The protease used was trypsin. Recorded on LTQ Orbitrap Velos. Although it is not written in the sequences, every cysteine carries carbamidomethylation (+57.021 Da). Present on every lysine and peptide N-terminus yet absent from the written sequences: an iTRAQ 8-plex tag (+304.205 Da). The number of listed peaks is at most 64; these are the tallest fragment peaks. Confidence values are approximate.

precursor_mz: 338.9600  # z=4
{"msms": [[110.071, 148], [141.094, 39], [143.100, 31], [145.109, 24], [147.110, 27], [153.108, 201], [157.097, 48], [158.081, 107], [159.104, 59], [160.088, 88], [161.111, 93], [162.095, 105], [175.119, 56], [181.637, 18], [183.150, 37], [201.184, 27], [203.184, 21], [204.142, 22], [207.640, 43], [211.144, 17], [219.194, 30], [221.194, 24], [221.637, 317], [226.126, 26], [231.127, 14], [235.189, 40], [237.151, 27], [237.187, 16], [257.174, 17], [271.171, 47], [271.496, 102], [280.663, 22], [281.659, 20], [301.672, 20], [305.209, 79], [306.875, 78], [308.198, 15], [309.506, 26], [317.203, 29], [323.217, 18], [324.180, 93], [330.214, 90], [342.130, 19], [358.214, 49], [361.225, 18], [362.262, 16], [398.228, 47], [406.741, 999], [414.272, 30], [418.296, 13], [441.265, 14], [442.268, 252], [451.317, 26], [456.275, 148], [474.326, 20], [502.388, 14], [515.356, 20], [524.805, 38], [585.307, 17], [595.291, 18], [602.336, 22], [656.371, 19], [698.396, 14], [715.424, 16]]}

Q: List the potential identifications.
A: HVPLEAARR
Estimated confidence: strong, 90%

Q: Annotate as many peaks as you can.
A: 175.12 y1; 237.15 y4 2+; 602.34 y5; 301.67 y5 2+; 715.42 y6; 358.21 y6 2+; 406.74 y7 2+; 271.50 y7 3+; 456.28 y8 2+; 442.27 b1; 221.64 b1 2+; 271.17 b2 2+; 585.31 y5-NH3; 698.40 y6-NH3; 398.23 y7-NH3 2+; 414.27 a1; 183.15 internal PL-CO; 211.14 internal PL; 110.07 immonium H

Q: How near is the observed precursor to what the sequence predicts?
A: The calculated m/z comes out at 338.9571, for an error of +8.7 ppm.